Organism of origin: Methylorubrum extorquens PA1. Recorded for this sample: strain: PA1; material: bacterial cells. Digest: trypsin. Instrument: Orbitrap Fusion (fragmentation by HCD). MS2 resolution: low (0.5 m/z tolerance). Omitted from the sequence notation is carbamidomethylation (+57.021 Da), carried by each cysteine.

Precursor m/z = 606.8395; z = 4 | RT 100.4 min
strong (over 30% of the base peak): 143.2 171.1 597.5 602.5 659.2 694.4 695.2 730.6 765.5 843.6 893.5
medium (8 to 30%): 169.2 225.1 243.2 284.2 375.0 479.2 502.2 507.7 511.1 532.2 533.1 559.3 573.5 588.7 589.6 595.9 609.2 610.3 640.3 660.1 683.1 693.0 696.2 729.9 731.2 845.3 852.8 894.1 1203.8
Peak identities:
532.2 y5
659.2 y12²⁺
694.4 y13²⁺
729.9 y14²⁺
765.5 y15²⁺
843.6 y17²⁺
893.5 y18²⁺
595.9 y18³⁺
171.1 b2
640.3 b7
143.2 a2
1203.8 y11 or b14-H2O
Candidate sequences:
#1 GLGEIGIVGVAAAISNAVYHATGKR | 90%
Modified residues: none
Molecular formula: C107H178N32O32
Mass error: +0.2 ppm
Share of listed intensity explained: 45%
Bonds covered: 8 of 24
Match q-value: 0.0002
Measured neutral mass: 2423.329 Da